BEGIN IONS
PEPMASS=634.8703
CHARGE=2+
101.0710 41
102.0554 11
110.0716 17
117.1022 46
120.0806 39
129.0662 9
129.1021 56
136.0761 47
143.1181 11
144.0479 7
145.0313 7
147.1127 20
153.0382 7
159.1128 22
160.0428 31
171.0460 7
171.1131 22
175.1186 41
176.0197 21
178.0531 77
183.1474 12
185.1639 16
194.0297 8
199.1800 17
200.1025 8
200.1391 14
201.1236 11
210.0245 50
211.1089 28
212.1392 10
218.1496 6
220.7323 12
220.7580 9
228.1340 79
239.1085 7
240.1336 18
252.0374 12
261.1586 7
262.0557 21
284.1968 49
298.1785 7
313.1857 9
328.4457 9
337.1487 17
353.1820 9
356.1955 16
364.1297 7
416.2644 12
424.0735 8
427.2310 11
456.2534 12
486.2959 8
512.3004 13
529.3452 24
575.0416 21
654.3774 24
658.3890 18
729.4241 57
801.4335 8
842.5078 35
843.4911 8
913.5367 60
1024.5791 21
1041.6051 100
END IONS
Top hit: VQQALAELAVAR
Certainty: 99%
Modifications: none
Molecular formula: C55H97N17O17
Calculated monoisotopic mass: 1267.7248 Da
Error: +1.0 ppm
Intensity explained: 40%
Bonds covered: 8 of 11
Order not shown by the fragments: V1-Q2, A9-A11
Fragment ions:
101.07  imm(Q)
102.06  imm(E)
175.12  y1
200.14  a2
211.11  b2-NH3
228.13  b2
284.20  internal LAV
313.19  internal QAL
356.20  b3
416.26  y4
427.23  b4
512.30  y10-H2O²⁺
529.35  y5
658.39  y6
729.42  y7
842.51  y8
1024.58  y10-NH3
1041.61  y10

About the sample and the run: Digestion of the proteins employed trypsin. Spectra were acquired on Orbitrap Fusion. Fragment peaks have been charge-reduced to 1+ wherever their charge could be determined.